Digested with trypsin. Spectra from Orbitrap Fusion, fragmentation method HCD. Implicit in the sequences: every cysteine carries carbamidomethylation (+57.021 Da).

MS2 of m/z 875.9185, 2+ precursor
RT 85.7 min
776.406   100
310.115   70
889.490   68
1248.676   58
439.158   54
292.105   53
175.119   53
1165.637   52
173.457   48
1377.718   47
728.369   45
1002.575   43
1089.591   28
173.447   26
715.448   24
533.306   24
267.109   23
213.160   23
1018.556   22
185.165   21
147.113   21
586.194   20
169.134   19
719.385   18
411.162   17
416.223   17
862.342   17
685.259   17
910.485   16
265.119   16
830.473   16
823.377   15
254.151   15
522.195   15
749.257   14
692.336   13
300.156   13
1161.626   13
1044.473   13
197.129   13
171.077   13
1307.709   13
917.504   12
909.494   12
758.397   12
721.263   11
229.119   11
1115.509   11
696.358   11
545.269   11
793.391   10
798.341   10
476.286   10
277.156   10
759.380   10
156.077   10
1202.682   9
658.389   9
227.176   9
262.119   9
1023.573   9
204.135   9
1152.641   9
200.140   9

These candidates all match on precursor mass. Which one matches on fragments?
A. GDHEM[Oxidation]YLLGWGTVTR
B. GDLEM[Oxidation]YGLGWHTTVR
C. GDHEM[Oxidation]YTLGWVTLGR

Option A. Match counts for b and y ions: 13 for A, 2 for B and 7 for C.

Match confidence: 0.99
Explained peaks: 175.119 -> y1 +R; 476.286 -> y4 +TVT; 533.306 -> y5 +G; 719.385 -> y6 +W; 776.406 -> y7 +G; 889.490 -> y8 +L; 1002.575 -> y9 +L; 1165.637 -> y10 +Y; 310.115 -> b3 +GDH; 439.158 -> b4 +E; 586.194 -> b5 +M[Oxidation]; 749.257 -> b6 +Y; 862.342 -> b7 +L; 758.397 -> y7-H2O; 759.380 -> y7-NH3; 1248.676 -> y11-CH4SO; 1377.718 -> y12-CH4SO; 292.105 -> b3-H2O; 522.195 -> b5-CH4SO; 685.259 -> b6-CH4SO; 798.341 -> b7-CH4SO; 411.162 -> a4; 721.263 -> a6; 227.176 -> internal-LL; 267.109 -> internal-HE; 277.156 -> internal-YL